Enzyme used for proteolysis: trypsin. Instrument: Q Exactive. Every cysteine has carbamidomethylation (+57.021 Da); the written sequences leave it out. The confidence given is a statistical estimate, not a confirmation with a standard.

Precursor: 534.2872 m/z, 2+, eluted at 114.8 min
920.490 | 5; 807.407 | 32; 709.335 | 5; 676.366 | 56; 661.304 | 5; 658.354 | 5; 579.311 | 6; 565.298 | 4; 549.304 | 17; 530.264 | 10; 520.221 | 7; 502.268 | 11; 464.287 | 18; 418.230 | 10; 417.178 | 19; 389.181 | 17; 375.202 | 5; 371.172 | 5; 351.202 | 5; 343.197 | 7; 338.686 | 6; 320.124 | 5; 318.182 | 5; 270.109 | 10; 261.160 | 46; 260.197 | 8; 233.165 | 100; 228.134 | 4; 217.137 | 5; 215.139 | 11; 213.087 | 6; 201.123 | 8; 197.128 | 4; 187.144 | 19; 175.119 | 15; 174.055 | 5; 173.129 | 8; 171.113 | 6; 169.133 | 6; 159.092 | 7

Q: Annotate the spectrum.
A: 260.197 y2 +LK, 464.287 y4 +GF, 579.311 y5 +D, 676.366 y6 +P, 338.686 y6^2+, 807.407 y7 +M, 920.490 y8 +L, 261.160 b2 +FL, 661.304 b6, 658.354 y6-18, 233.165 a2, 213.087 internal PD, 270.109 internal PDG, 318.182 internal GFL, 320.124 internal DGF, 417.178 internal PDGF, 530.264 internal PDGFL

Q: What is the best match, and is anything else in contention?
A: FLMPDGFLK
Estimated probability: 99%